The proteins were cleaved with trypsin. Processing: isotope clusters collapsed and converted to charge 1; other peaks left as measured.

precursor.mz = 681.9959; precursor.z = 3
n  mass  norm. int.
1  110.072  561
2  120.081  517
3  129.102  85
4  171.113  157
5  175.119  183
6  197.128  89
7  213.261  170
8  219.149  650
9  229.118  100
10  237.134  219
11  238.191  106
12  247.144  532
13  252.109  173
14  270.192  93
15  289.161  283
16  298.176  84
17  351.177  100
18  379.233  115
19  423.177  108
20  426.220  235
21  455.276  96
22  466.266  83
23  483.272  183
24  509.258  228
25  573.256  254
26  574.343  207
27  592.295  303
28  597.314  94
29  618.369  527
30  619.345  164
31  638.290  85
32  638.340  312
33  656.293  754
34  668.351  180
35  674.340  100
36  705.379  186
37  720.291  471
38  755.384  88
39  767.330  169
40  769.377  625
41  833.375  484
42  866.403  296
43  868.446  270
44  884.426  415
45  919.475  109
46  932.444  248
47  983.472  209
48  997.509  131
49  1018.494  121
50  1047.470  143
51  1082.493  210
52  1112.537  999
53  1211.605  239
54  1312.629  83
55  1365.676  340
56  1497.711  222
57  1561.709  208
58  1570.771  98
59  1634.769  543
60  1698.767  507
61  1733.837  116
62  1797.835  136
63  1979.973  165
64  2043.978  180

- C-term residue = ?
  Arginine (R)

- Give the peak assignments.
  175.119: y1 +R, 289.161: y2 +N, 426.220: y3 +H, 573.256: y4 +M[+15.9949], 720.291: y5 +M[+15.9949], 833.375: y6 +L, 932.444: y7 +V, 1047.470: y8 +D, 1561.709: y13, 1698.767: y14 +H, 1797.835: y15 +V, 247.144: b2 +FV, 483.272: b4 +VH, 597.314: b5 +N, 668.351: b6 +A, 755.384: b7 +S, 884.426: b8 +E, 997.509: b9 +L, 1112.537: b10 +D, 1211.605: b11 +V, 509.258: y4-CH4SO, 656.293: y5-CH4SO, 769.377: y6-CH4SO, 868.446: y7-CH4SO, 983.472: y8-CH4SO, 1312.629: y11-CH4SO, 1497.711: y13-CH4SO, 1634.769: y14-CH4SO, 1733.837: y15-CH4SO, 219.149: a2, 455.276: a4, 2043.978: p, 229.118: int(LD), 237.134: int(VH), 252.109: int(HN), 351.177: int(VHN), 110.072: immonium H, 120.081: immonium F

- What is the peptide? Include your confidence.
  FVVHNASELDVLM[+15.9949]M[+15.9949]HNR (confidence 99%)

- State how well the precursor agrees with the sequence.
  A theoretical m/z of 681.9961 puts the error at -0.4 ppm.